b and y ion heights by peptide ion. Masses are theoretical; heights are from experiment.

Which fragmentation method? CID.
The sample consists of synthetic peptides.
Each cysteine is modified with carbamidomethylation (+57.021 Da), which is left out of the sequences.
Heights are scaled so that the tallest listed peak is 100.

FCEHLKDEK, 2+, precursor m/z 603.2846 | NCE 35
```
- mass=276.1554;height=39 "y2"
- mass=308.1064;height=9 "b2"
- mass=391.1823;height=13 "y3"
- mass=437.1489;height=5 "b3"
- mass=449.7351;height=2 "y7^2"
- mass=465.7105;height=3 "b7^2"
- mass=519.2773;height=14 "y4"
- mass=530.2318;height=12 "b8^2"
- mass=574.2078;height=11 "b4"
- mass=632.3614;height=13 "y5"
- mass=687.2919;height=29 "b5"
- mass=769.4203;height=23 "y6"
- mass=815.3868;height=15 "b6"
- mass=898.4629;height=28 "y7"
- mass=930.4138;height=100 "b7"
- mass=1058.4935;height=1 "y8"
- mass=1059.4564;height=26 "b8"
```

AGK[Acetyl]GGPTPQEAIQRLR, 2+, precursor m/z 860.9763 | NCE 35
```
- mass=288.2030;height=8 "y2"
- mass=299.1714;height=24 "b3"
- mass=354.6874;height=11 "b8^2"
- mass=356.1928;height=6 "b4"
- mass=413.2143;height=7 "b5"
- mass=418.7167;height=4 "b9^2"
- mass=444.3041;height=15 "y3"
- mass=483.2380;height=3 "b10^2"
- mass=507.2962;height=2 "y8^2"
- mass=510.2671;height=4 "b6"
- mass=518.7565;height=4 "b11^2"
- mass=555.8226;height=44 "y9^2"
- mass=572.3627;height=17 "y4"
- mass=575.2986;height=19 "b12^2"
- mass=606.3464;height=7 "y10^2"
- mass=611.3148;height=30 "b7"
- mass=639.3279;height=7 "b13^2"
- mass=654.8727;height=39 "y11^2"
- mass=683.3835;height=38 "y12^2"
- mass=685.4468;height=12 "y5"
- mass=708.3675;height=8 "b8"
- mass=711.8942;height=53 "y13^2"
- mass=717.3784;height=17 "b14^2"
- mass=756.4839;height=100 "y6"
- mass=773.9205;height=16 "b15^2"
- mass=796.9470;height=77 "y14^2"
- mass=825.4577;height=52 "y15^2"
- mass=836.4261;height=32 "b9"
- mass=885.5265;height=17 "y7"
- mass=965.4687;height=26 "b10"
- mass=1013.5851;height=4 "y8"
- mass=1036.5059;height=15 "b11"
- mass=1110.6378;height=35 "y9"
- mass=1149.5898;height=11 "b12"
- mass=1211.6855;height=8 "y10"
- mass=1277.6484;height=9 "b13"
- mass=1308.7383;height=4 "y11"
- mass=1365.7598;height=7 "y12"
- mass=1422.7811;height=5 "y13"
- mass=1433.7495;height=26 "b14"
- mass=1546.8336;height=54 "b15"
```

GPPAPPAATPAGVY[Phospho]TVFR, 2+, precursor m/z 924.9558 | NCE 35
```
- mass=323.1714;height=14 "b4"
- mass=420.2242;height=10 "b5"
- mass=522.3035;height=5 "y4"
- mass=588.3140;height=14 "b7"
- mass=631.3025;height=5 "y11^2"
- mass=659.3511;height=29 "b8"
- mass=715.3474;height=19 "y13^2"
- mass=760.3988;height=48 "b9"
- mass=765.3331;height=24 "y5"
- mass=799.3923;height=5 "y15^2"
- mass=847.9187;height=19 "y16^2"
- mass=864.4016;height=10 "y6"
- mass=896.4451;height=24 "y17^2"
- mass=992.4601;height=14 "y8"
- mass=1084.5786;height=14 "b13"
- mass=1089.5128;height=100 "y9"
- mass=1190.5605;height=33 "y10"
- mass=1261.5977;height=19 "y11"
- mass=1332.6348;height=14 "y12"
- mass=1428.6559;height=10 "b15"
- mass=1429.6875;height=24 "y13"
- mass=1526.7404;height=57 "y14"
- mass=1527.7244;height=19 "b16"
- mass=1597.7775;height=5 "y15"
- mass=1674.7927;height=5 "b17"
- mass=1694.8302;height=10 "y16"
```

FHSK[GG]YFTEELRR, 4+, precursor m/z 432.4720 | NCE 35
```
- mass=175.1190;height=2 "y1"
- mass=222.6557;height=19 "y3^2"
- mass=268.4839;height=3 "y6^3"
- mass=285.1346;height=15 "b2"
- mass=287.1770;height=4 "y4^2"
- mass=307.6559;height=10 "b4^2"
- mass=308.8169;height=4 "b6^3"
- mass=317.5067;height=5 "y7^3"
- mass=351.6983;height=6 "y5^2"
- mass=372.1666;height=11 "b3"
- mass=385.5137;height=1 "b8^3"
- mass=389.1876;height=21 "b5^2"
- mass=402.2221;height=43 "y6^2"
- mass=444.3041;height=1 "y3"
- mass=452.5737;height=6 "y9^3"
- mass=462.7218;height=11 "b6^2"
- mass=466.2226;height=1 "b10^3"
- mass=475.7563;height=100 "y7^2"
- mass=481.5844;height=27 "y10^3"
- mass=513.2456;height=1 "b7^2"
- mass=518.2563;height=9 "b11^3"
- mass=527.2707;height=7 "y11^3"
- mass=557.2880;height=69 "y8^2"
- mass=577.7669;height=1 "b8^2"
- mass=614.3045;height=4 "b4"
- mass=642.2882;height=4 "b9^2"
- mass=777.3679;height=1 "b5"
```

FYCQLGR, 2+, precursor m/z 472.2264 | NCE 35
```
- mass=175.1190;height=2 "y1"
- mass=232.1404;height=12 "y2"
- mass=311.1390;height=23 "b2"
- mass=317.1605;height=10 "y5^2"
- mass=345.2245;height=8 "y3"
- mass=398.6922;height=8 "y6^2"
- mass=599.2283;height=3 "b4"
- mass=633.3137;height=100 "y5"
- mass=712.3123;height=6 "b5"
- mass=769.3338;height=1 "b6"
- mass=796.3770;height=5 "y6"
```

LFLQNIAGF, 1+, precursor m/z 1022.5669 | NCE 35
```
- mass=374.2438;height=5 "b3"
- mass=502.3024;height=8 "b4"
- mass=616.3453;height=8 "b5"
- mass=649.3304;height=14 "y6"
- mass=729.4294;height=31 "b6"
- mass=762.4145;height=2 "y7"
- mass=800.4665;height=100 "b7"
- mass=857.4880;height=42 "b8"
- mass=909.4828;height=3 "y8"
```

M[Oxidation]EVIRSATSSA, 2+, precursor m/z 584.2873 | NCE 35
```
- mass=177.0870;height=9 "y2"
- mass=264.1190;height=18 "y3"
- mass=277.0853;height=28 "b2"
- mass=340.1721;height=2 "y7^2"
- mass=365.1667;height=16 "y4"
- mass=376.1537;height=82 "b3"
- mass=396.7141;height=2 "y8^2"
- mass=402.2076;height=4 "b7^2"
- mass=436.2038;height=7 "y5"
- mass=446.2484;height=4 "y9^2"
- mass=452.7315;height=28 "b8^2"
- mass=489.2378;height=39 "b4"
- mass=496.2475;height=51 "b9^2"
- mass=523.2358;height=35 "y6"
- mass=539.7635;height=93 "b10^2"
- mass=645.3389;height=25 "b5"
- mass=679.3369;height=75 "y7"
- mass=732.3709;height=18 "b6"
- mass=792.4210;height=100 "y8"
- mass=803.4080;height=77 "b7"
- mass=891.4894;height=44 "y9"
- mass=904.4557;height=93 "b8"
- mass=991.4877;height=53 "b9"
- mass=1020.5320;height=2 "y10"
```

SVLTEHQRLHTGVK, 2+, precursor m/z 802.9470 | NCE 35
```
- mass=300.1918;height=2 "b3"
- mass=303.2027;height=11 "y3"
- mass=398.2034;height=11 "b7^2"
- mass=401.2395;height=4 "b4"
- mass=404.2504;height=33 "y4"
- mass=469.7802;height=2 "y8^2"
- mass=530.2820;height=9 "b5"
- mass=538.3096;height=27 "y9^2"
- mass=541.3093;height=20 "y5"
- mass=601.3254;height=24 "b10^2"
- mass=602.8309;height=9 "y10^2"
- mass=651.8493;height=13 "b11^2"
- mass=653.3547;height=24 "y11^2"
- mass=654.3933;height=18 "y6"
- mass=667.3409;height=13 "b6"
- mass=680.3600;height=67 "b12^2"
- mass=709.8968;height=38 "y12^2"
- mass=729.8942;height=100 "b13^2"
- mass=759.4310;height=18 "y13^2"
- mass=795.3995;height=18 "b7"
- mass=810.4944;height=16 "y7"
- mass=938.5530;height=22 "y8"
- mass=951.5007;height=27 "b8"
- mass=1064.5847;height=40 "b9"
- mass=1075.6119;height=36 "y9"
- mass=1201.6437;height=60 "b10"
- mass=1204.6545;height=11 "y10"
- mass=1302.6913;height=9 "b11"
- mass=1305.7021;height=9 "y11"
- mass=1458.7811;height=2 "b13"
```

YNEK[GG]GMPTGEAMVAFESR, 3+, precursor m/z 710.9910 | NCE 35
```
- mass=262.1510;height=16 "y2"
- mass=278.1135;height=3 "b2"
- mass=354.6874;height=4 "y6^2"
- mass=391.1936;height=16 "y3"
- mass=407.1561;height=5 "b3"
- mass=419.1816;height=2 "b6^2"
- mass=420.2076;height=5 "y7^2"
- mass=455.7262;height=2 "y8^2"
- mass=467.7080;height=2 "b7^2"
- mass=518.2318;height=4 "b8^2"
- mass=520.2475;height=5 "y9^2"
- mass=538.2620;height=74 "y4"
- mass=546.7426;height=3 "b9^2"
- mass=548.7582;height=2 "y10^2"
- mass=599.2820;height=2 "y11^2"
- mass=609.2991;height=100 "y5"
- mass=611.2639;height=19 "b10^2"
- mass=646.7824;height=30 "b11^2"
- mass=647.8085;height=74 "y12^2"
- mass=649.2940;height=23 "b4"
- mass=741.8394;height=4 "y14^2"
- mass=761.8369;height=42 "b13^2"
- mass=797.3554;height=24 "b14^2"
- mass=837.3560;height=57 "b6"
- mass=839.4080;height=38 "y7"
- mass=862.9084;height=14 "y15^2"
- mass=870.8896;height=8 "b15^2"
- mass=910.4451;height=20 "y8"
- mass=927.4297;height=15 "y16^2"
- mass=934.4088;height=3 "b7"
- mass=935.4109;height=21 "b16^2"
- mass=978.9269;height=10 "b17^2"
- mass=984.4511;height=3 "y17^2"
- mass=1035.4564;height=4 "b8"
- mass=1039.4877;height=3 "y9"
- mass=1092.4779;height=2 "b9"
- mass=1096.5092;height=5 "y10"
- mass=1197.5569;height=1 "y11"
- mass=1221.5205;height=3 "b10"
- mass=1292.5576;height=4 "b11"
- mass=1294.6096;height=1 "y12"
- mass=1423.5980;height=1 "b12"
```

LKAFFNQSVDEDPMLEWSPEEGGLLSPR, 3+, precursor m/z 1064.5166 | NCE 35
```
- mass=359.2037;height=11 "y3"
- mass=472.2878;height=5 "y4"
- mass=527.7800;height=11 "y10^2"
- mass=571.2960;height=3 "y11^2"
- mass=585.3719;height=3 "y5"
- mass=607.3602;height=2 "b5"
- mass=642.3933;height=6 "y6"
- mass=664.3357;height=4 "y12^2"
- mass=697.8329;height=1 "b12^2"
- mass=699.4148;height=16 "y7"
- mass=721.4032;height=2 "b6"
- mass=728.8570;height=1 "y13^2"
- mass=746.3594;height=2 "b13^2"
- mass=785.3990;height=4 "y14^2"
- mass=811.8796;height=2 "b14^2"
- mass=828.4574;height=12 "y8"
- mass=849.4617;height=6 "b7"
- mass=850.9193;height=4 "y15^2"
- mass=868.4216;height=9 "b15^2"
- mass=899.4456;height=30 "y16^2"
- mass=932.9429;height=19 "b16^2"
- mass=936.4938;height=4 "b8"
- mass=956.9591;height=4 "y17^2"
- mass=957.5000;height=8 "y9"
- mass=1021.4804;height=4 "y18^2"
- mass=1025.9825;height=35 "b17^2"
- mass=1035.5621;height=12 "b9"
- mass=1054.5527;height=100 "y10"
- mass=1118.0250;height=1 "b19^2"
- mass=1141.5848;height=96 "y11"
- mass=1150.5891;height=4 "b10"
- mass=1172.0441;height=2 "y21^2"
- mass=1182.5463;height=4 "b20^2"
- mass=1236.0734;height=1 "y22^2"
- mass=1247.0676;height=12 "b21^2"
- mass=1275.5782;height=6 "b22^2"
- mass=1279.6317;height=6 "b11"
- mass=1293.0948;height=2 "y23^2"
- mass=1327.6641;height=40 "y12"
- mass=1360.6311;height=6 "b24^2"
- mass=1366.6290;height=2 "y24^2"
- mass=1394.6587;height=24 "b12"
- mass=1417.1731;height=28 "b25^2"
- mass=1440.1632;height=3 "y25^2"
- mass=1456.7067;height=18 "y13"
- mass=1460.6891;height=15 "b26^2"
- mass=1475.6818;height=1 "y26^2"
- mass=1509.2155;height=1 "b27^2"
- mass=1569.7908;height=3 "y14"
- mass=1622.7520;height=4 "b14"
- mass=1735.8359;height=4 "b15"
- mass=1797.8840;height=2 "y16"
- mass=1864.8785;height=5 "b16"
```

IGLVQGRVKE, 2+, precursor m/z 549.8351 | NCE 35
```
- mass=171.1128;height=7 "b2"
- mass=276.1554;height=17 "y2"
- mass=284.1969;height=50 "b3"
- mass=358.7061;height=7 "y6^2"
- mass=375.2238;height=6 "y3"
- mass=383.2653;height=21 "b4"
- mass=408.2403;height=41 "y7^2"
- mass=412.2610;height=7 "b8^2"
- mass=464.7823;height=54 "y8^2"
- mass=476.3085;height=92 "b9^2"
- mass=493.2931;height=80 "y9^2"
- mass=511.3239;height=13 "b5"
- mass=531.3250;height=28 "y4"
- mass=568.3453;height=2 "b6"
- mass=588.3464;height=77 "y5"
- mass=716.4050;height=100 "y6"
- mass=724.4464;height=14 "b7"
- mass=815.4734;height=44 "y7"
- mass=823.5148;height=46 "b8"
- mass=928.5574;height=3 "y8"
- mass=951.6098;height=7 "b9"
- mass=985.5789;height=6 "y9"
```

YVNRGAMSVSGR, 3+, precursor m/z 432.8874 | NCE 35
```
- mass=175.1190;height=3 "y1"
- mass=209.6241;height=3 "y4^2"
- mass=232.1404;height=9 "y2"
- mass=253.1401;height=7 "y5^2"
- mass=263.1390;height=16 "b2"
- mass=267.1452;height=1 "b4^2"
- mass=295.6559;height=1 "b5^2"
- mass=319.1725;height=62 "y3"
- mass=331.1745;height=6 "b6^2"
- mass=377.1819;height=2 "b3"
- mass=382.6896;height=18 "y8^2"
- mass=396.6947;height=23 "b7^2"
- mass=418.2408;height=38 "y4"
- mass=440.2107;height=3 "b8^2"
- mass=460.7402;height=2 "y9^2"
- mass=489.7449;height=18 "b9^2"
- mass=505.2729;height=46 "y5"
- mass=517.7617;height=100 "y10^2"
- mass=533.2831;height=4 "b4"
- mass=561.7717;height=3 "b11^2"
- mass=567.2958;height=9 "y11^2"
- mass=636.3134;height=7 "y6"
- mass=661.3416;height=14 "b6"
- mass=792.3821;height=8 "b7"
- mass=879.4141;height=3 "b8"
```

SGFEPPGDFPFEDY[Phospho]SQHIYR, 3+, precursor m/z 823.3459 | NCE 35
```
- mass=292.1292;height=1 "b3"
- mass=421.1718;height=5 "b4"
- mass=767.8218;height=2 "y11^2"
- mass=787.3257;height=1 "b8"
- mass=803.4158;height=2 "y6"
- mass=841.3560;height=3 "y12^2"
- mass=927.3802;height=2 "y14^2"
- mass=975.9066;height=7 "y15^2"
- mass=1024.4330;height=100 "y16^2"
- mass=1088.9542;height=2 "y17^2"
```